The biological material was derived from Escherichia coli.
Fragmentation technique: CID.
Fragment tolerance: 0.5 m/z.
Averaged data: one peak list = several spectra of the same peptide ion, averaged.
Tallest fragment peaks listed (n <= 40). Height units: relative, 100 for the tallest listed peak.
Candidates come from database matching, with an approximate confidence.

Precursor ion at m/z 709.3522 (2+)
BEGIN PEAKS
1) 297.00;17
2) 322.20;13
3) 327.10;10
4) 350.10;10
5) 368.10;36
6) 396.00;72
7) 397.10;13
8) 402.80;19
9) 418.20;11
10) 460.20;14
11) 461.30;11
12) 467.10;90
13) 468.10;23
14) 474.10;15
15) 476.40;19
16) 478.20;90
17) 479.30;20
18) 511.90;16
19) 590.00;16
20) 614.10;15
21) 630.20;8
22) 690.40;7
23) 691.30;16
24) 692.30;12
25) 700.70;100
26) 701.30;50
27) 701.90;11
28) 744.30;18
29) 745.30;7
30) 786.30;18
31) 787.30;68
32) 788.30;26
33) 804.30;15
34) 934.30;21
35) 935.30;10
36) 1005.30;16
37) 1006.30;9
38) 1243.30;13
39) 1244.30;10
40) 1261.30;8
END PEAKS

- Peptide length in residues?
  Its length is 12 residues.

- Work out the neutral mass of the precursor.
  1416.690 Da [(m/z − 1.00728) × 2].

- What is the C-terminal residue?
  R, arginine.

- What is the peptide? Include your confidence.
  Q[-17.0265]QGVAFPNDFRR (prob. 99%)

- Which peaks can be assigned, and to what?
  478.20 y3, 804.30 y6, 402.80 y6^2+, 476.40 y7^2+, 511.90 y8^2+, 590.00 y10^2+, 297.00 b3, 396.00 b4, 467.10 b5, 614.10 b6, 460.20 y3-H2O, 690.40 y5-NH3, 786.30 y6-H2O, 787.30 y6-NH3, 934.30 y7-NH3, 1005.30 y8-NH3, 368.10 a4, 700.70 parent-H2O^2+, 701.30 parent-NH3^2+, 397.10 b4 13C, 468.10 b5 13C, 479.30 y3 13C, 788.30 y6-NH3 13C, 935.30 y7-NH3 13C, 1006.30 y8-NH3 13C

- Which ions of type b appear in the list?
  b3, b4, b5 and b6.